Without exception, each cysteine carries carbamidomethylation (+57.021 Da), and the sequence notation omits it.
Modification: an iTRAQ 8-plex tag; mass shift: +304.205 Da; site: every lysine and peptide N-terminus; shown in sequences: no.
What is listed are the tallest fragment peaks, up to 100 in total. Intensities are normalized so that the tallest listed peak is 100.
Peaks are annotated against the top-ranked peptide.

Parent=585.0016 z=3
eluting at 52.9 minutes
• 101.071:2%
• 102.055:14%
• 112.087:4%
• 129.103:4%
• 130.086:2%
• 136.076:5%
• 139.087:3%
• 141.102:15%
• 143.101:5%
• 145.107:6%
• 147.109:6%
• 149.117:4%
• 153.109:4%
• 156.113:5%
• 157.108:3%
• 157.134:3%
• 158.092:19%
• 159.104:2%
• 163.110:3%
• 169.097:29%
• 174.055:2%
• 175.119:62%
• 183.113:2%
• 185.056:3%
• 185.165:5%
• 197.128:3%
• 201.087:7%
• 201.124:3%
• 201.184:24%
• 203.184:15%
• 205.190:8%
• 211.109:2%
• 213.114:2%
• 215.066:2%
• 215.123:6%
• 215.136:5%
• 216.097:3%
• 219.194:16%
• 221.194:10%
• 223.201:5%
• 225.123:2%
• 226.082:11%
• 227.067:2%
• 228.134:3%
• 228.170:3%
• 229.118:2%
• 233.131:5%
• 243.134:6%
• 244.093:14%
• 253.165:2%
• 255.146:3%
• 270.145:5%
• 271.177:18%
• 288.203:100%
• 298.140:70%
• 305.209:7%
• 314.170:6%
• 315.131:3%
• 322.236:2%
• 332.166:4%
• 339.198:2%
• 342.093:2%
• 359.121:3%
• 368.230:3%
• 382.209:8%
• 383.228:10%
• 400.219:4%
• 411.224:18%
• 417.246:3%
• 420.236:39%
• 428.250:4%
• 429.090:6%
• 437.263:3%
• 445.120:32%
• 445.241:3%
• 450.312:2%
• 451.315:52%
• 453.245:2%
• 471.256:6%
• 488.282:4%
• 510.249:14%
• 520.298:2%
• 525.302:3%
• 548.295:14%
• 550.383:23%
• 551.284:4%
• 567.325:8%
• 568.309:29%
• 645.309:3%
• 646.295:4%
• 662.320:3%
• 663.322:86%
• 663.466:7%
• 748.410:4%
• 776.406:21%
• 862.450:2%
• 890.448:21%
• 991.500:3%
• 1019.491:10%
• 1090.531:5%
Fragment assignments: 101.07 -> Q immonium | 102.06 -> E immonium | 305.21 -> whole tag | 314.17 -> int EAL | 315.13 -> int NEA | 420.24 -> b1 | 451.32 -> y1 | 520.30 -> a2 | 548.30 -> b2 | 550.38 -> y2 | 645.31 -> b3-H2O | 646.30 -> b3-NH3 | 663.32 -> b3 | 663.47 -> y3 | 748.41 -> a4 | 776.41 -> b4 | 862.45 -> a5 | 890.45 -> b5 | 991.50 -> a6 | 1019.49 -> b6 | 1090.53 -> b7
Best match: DQDLNEALVK
Certainty: almost certain, 99%
Modified residues: only the fixed ones | Molecular formula: C62[13C]14H129N19[15N]2O25 | Calculated monoisotopic mass: 1751.9879 Da | Mass error: -2.8 ppm | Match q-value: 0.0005 | Source protein: Myosin phosphatase Rho interacting protein (Mprip, A0A0G2JUR5) | Position in protein: 1189-1198 | Observed mass: 1751.983 Da | Order taken from the database: none

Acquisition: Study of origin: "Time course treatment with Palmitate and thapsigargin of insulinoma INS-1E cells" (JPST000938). The sample comes from Rattus rattus. Recorded for this sample: material: INS-1E insulinoma cells; strain: INS-1E. Digested with trypsin. Note that the data were acquired on LTQ Orbitrap Velos with HCD fragmentation.